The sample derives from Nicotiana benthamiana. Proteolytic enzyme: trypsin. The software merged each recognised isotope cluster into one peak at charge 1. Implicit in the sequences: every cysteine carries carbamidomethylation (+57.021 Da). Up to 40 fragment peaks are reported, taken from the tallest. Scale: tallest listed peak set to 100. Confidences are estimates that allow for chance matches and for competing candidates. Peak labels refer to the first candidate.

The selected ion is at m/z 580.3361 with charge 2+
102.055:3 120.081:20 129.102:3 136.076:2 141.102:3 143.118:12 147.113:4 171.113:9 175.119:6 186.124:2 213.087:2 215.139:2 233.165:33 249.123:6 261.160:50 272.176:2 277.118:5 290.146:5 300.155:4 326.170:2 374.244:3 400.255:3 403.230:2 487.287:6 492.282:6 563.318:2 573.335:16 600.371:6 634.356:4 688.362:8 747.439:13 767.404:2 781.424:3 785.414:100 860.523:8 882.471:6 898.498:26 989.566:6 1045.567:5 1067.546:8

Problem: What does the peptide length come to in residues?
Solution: Its length is 11 residues.

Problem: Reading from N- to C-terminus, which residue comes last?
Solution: That is lysine (K).

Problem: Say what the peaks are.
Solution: 120.08 -> imm. F, 747.44 -> y7, 143.12 -> a2, 171.11 -> b2, 860.52 -> y8, 989.57 -> y9, 487.29 -> y5, 600.37 -> y6, 300.16 -> b3, 147.11 -> y1, 400.26 -> y4, 129.10 -> y1-H2O, 102.06 -> imm. E

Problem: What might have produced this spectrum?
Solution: {"GLELFLSGPVK": "90%"}
Apparently also in the isolation window: IFLPDGLLDR, 2+, precursor 579.83. Ions: 175.12 -> y1, 261.16 -> b2, 290.15 -> y2, 374.24 -> b3, 403.23 -> y3, 573.34 -> y5, 688.36 -> y6, 785.41 -> y7, 898.50 -> y8, 1045.57 -> y9